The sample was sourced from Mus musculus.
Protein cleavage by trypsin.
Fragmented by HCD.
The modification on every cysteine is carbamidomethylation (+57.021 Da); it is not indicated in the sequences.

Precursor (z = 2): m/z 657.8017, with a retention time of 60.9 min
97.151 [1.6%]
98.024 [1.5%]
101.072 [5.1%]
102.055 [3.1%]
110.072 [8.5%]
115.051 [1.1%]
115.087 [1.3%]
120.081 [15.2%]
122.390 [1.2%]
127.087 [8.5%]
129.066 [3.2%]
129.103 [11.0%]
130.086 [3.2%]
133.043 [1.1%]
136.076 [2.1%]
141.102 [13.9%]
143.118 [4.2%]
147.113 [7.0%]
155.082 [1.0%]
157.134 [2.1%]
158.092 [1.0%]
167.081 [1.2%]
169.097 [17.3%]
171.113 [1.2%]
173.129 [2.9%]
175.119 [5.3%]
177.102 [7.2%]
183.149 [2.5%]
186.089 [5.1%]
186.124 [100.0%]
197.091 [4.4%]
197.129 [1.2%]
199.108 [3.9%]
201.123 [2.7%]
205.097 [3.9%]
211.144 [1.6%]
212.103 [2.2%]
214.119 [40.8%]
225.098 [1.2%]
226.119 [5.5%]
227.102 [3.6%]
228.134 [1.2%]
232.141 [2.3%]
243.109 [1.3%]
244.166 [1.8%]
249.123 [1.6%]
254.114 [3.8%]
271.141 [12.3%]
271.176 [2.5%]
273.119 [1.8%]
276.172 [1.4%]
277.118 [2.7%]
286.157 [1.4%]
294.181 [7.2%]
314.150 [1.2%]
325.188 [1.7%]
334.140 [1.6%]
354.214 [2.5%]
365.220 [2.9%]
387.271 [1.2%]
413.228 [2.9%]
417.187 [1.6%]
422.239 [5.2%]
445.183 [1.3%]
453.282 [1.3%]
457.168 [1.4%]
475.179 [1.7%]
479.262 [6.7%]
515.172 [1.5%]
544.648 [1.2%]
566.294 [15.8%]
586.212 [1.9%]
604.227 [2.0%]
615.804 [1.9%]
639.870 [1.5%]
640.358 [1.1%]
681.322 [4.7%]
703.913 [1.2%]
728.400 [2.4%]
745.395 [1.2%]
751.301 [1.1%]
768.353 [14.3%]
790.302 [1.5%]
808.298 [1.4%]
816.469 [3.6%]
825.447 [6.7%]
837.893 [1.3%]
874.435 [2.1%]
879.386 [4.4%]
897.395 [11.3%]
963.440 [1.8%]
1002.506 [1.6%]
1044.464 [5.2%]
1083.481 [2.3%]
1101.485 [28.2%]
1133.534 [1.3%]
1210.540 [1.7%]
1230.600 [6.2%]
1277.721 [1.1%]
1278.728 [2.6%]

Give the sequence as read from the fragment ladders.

The neutral mass of the precursor (m/z 657.8017, 2+) is 1313.589 Da.

y ladder, starting at 19.018 for water plus a proton, read from the C-terminus:
y1 147.113: +128.095 = K
y2 294.181: +147.068 = F
y3 365.220: +71.039 = A
y4 422.239: +57.019 = G
y5 479.262: +57.023 = G
y6 566.294: +87.032 = S
y7 681.322: +115.028 = D
y8 768.353: +87.031 = S
y9 897.395: +129.042 = E
y10 1044.464: +147.069 = F
y11 1101.485: +57.021 = G
Interval from the last y ion to the full peptide (MH+): 213.11 = a gap, perhaps G + R, or N + V

Beginning at a proton (1.007), read the b ions from the N-terminus:
b2 214.119: +213.112 = a gap, perhaps G + R, or N + V
b3 271.141: +57.022 = G

Reading, N- to C-terminus: <gap 213.112>GFESDSGGAFK (unresolved stretches are given as masses).

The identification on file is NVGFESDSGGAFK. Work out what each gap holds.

- NV: calculated 213.111, observed 213.112
Total: 1313.589 Da calculated, 1313.589 Da from the precursor.

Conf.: very high, 99%
Labelled peaks: 147.113 [y1+]; 294.181 [y2+]; 365.220 [y3+]; 422.239 [y4+]; 479.262 [y5+]; 566.294 [y6+]; 681.322 [y7+]; 768.353 [y8+]; 897.395 [y9+]; 1044.464 [y10+]; 1101.485 [y11+]; 214.119 [b2+]; 271.141 [b3+]; 129.103 [y1-H2O+]; 130.086 [y1-NH3+]; 276.172 [y2-H2O+]; 879.386 [y9-H2O+]; 1083.481 [y11-H2O+]; 197.091 [b2-NH3+]; 254.114 [b3-NH3+]; 186.124 [a2+]; 101.072 [internal GA-CO]; 115.051 [internal GG]; 129.066 [internal GA]; 177.102 [internal GF-CO]; 186.089 [internal GGA]; 205.097 [internal GF]; 249.123 [internal FE-CO]; 273.119 [internal SGGA]; 277.118 [internal FE]; 334.140 [internal GFE]; 102.055 [Imm-E]; 120.081 [Imm-F]